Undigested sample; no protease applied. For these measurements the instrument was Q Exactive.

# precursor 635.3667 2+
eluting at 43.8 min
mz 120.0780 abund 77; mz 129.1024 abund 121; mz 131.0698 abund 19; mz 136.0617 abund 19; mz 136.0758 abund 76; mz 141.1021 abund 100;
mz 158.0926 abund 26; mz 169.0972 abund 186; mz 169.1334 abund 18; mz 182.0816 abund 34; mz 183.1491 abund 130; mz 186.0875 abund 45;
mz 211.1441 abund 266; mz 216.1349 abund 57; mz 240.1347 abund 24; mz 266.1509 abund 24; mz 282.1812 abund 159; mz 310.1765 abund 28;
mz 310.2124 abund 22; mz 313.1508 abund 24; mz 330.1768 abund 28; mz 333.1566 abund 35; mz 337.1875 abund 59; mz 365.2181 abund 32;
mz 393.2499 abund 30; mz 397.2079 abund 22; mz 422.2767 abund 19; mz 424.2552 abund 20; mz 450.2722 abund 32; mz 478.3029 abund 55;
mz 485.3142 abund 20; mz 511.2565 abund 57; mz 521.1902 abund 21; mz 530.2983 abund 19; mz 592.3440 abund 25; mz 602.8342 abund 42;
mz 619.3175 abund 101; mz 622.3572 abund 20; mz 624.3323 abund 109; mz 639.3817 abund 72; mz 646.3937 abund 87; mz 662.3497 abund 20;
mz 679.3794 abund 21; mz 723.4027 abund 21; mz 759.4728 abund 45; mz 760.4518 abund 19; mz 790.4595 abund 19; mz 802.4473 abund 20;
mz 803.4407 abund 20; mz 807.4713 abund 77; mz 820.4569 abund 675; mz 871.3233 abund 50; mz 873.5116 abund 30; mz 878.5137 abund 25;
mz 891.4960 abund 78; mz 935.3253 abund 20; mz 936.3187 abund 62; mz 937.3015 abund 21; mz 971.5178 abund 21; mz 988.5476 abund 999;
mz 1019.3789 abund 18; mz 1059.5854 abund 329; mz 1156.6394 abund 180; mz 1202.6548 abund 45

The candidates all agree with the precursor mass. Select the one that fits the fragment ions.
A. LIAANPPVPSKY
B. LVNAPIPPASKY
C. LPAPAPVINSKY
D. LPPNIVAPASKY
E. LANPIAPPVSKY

Candidate C. b and y ions that find a matching peak: 5 for A, 6 for B, 18 for C, 8 for D and 5 for E.

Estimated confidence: firm
Explained peaks: {"Imm-Y": 136.08, "int(PA-CO)": 141.10, "int(PA)": 169.10, "y1": 182.08, "a2": 183.15, "b2": 211.14, "int(SK)": 216.13, "int(APA)": 240.13, "int(PAP)": 266.15, "b3": 282.18, "y2": 310.18, "int(PVI)": 310.21, "int(NSK)": 330.18, "int(PAPA)": 337.19, "int(PAPV)": 365.22, "y3": 397.21, "a5": 422.28, "int(PVIN)": 424.26, "b5": 450.27, "int(PAPVI)": 478.30, "y4": 511.26, "y10²⁺": 530.30, "int(PAPVIN)": 592.34, "y5": 624.33, "int(PVINSK)": 639.38, "b7": 646.39, "y6": 723.40, "b8": 759.47, "y7-H2O": 802.45, "y7": 820.46, "b9": 873.51, "y8": 891.50, "y9-NH3": 971.52, "y9": 988.55, "y10": 1059.59, "y11": 1156.64}